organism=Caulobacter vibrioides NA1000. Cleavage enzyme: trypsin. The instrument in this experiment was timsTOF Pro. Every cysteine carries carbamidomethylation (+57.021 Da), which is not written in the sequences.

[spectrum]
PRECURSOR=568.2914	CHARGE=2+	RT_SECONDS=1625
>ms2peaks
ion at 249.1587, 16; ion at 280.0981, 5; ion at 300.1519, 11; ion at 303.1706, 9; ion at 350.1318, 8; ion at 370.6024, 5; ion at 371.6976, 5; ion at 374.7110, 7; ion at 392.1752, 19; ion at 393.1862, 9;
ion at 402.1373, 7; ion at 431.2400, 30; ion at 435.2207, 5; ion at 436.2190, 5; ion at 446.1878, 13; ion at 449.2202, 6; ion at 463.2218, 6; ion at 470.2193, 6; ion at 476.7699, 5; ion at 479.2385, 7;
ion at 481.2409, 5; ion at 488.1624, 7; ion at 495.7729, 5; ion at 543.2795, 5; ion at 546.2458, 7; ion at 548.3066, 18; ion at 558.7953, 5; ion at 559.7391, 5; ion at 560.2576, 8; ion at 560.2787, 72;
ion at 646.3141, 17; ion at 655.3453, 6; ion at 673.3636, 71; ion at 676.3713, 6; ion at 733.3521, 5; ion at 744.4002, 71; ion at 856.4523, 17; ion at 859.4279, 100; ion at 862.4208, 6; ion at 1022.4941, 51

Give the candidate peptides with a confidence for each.
1. LYDALEAGQR, 99%

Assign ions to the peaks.
859.4279 = y8; 560.2787 = y5; 744.4002 = y7; 673.3636 = y6; 1022.4941 = y9; 431.2400 = y4; 249.1587 = a2; 463.2218 = b4; 655.3453 = y6-H2O; 435.2207 = a4

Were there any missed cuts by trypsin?
None were missed.